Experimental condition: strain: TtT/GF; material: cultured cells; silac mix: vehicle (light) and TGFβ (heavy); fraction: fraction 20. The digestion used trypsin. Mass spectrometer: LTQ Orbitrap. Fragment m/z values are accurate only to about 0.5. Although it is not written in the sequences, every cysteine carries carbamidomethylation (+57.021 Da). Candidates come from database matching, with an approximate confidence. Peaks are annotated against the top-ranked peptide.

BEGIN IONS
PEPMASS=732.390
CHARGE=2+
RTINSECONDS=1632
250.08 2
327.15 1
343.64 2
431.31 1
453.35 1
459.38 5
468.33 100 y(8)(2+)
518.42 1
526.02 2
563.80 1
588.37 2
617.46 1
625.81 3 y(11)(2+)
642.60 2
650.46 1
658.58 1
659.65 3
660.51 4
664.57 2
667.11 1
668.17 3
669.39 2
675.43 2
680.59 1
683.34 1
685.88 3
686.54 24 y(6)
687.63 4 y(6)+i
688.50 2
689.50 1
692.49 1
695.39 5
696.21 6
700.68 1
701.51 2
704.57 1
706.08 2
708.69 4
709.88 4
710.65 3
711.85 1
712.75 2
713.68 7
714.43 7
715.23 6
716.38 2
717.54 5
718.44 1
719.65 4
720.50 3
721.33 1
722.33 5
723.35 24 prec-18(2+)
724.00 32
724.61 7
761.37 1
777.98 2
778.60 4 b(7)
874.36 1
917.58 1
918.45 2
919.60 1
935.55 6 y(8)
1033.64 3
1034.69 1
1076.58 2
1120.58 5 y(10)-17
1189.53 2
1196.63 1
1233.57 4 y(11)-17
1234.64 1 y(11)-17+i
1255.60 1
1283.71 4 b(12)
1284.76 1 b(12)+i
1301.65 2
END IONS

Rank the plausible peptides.
NVLSDSR[+6.0201]PASYSR[+6.0201] - 0.99